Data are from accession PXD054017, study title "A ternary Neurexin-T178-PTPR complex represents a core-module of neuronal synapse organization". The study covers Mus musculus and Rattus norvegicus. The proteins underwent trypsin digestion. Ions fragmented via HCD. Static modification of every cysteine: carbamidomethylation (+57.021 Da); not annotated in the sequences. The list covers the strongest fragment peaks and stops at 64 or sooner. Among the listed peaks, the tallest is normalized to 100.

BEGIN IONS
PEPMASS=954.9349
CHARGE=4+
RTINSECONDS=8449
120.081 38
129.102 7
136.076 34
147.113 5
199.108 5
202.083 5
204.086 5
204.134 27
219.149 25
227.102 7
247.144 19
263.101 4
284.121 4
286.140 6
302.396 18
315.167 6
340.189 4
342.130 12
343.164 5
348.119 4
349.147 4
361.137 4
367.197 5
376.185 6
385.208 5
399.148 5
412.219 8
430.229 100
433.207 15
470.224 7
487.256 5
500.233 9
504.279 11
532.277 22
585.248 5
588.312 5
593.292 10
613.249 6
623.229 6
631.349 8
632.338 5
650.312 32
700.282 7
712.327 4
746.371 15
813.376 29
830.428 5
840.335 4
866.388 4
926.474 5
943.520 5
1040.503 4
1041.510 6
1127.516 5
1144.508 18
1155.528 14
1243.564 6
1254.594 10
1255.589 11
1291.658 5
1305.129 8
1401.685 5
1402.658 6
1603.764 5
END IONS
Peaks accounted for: 147.113 -> y_1, 204.134 -> y_2, 430.229 -> y_4, 593.292 -> y_5, 650.312 -> y_6, 813.376 -> y_7, 926.474 -> y_8, 1040.503 -> y_9, 1155.528 -> y_10, 1254.594 -> y_11, 1401.685 -> y_12, 247.144 -> b_2, 376.185 -> b_3, 433.207 -> b_4, 532.277 -> b_5, 631.349 -> b_6, 746.371 -> b_7, 1144.508 -> b_11, 1243.564 -> b_12, 129.102 -> y_1-18, 315.167 -> y_3-18, 412.219 -> y_4-18, 219.149 -> a_2, 504.279 -> a_5, 199.108 -> int(PE-28), 202.083 -> int(SN), 227.102 -> int(PE), 263.101 -> int(DF), 284.121 -> int(PEG), 286.140 -> int(VEG), 342.130 -> int(DPE), 343.164 -> int(DNL), 349.147 -> int(SNF), 361.137 -> int(SGTD), 385.208 -> int(VEGV), 399.148 -> int(PEDG), 585.248 -> int(PEDGVS), 120.081 -> Imm-F, 136.076 -> Imm-Y, 1255.589 -> y_11 isotope
Match: FVEGVVDPEDGVSGTDFDYSVSNFVDNLYGYPEGK [confident]
Mass error: +2.7 ppm | Neutral mass: 3815.710 Da | Residues the ladder does not order: F1-V2, P8-G11, S13-N23, P32-E33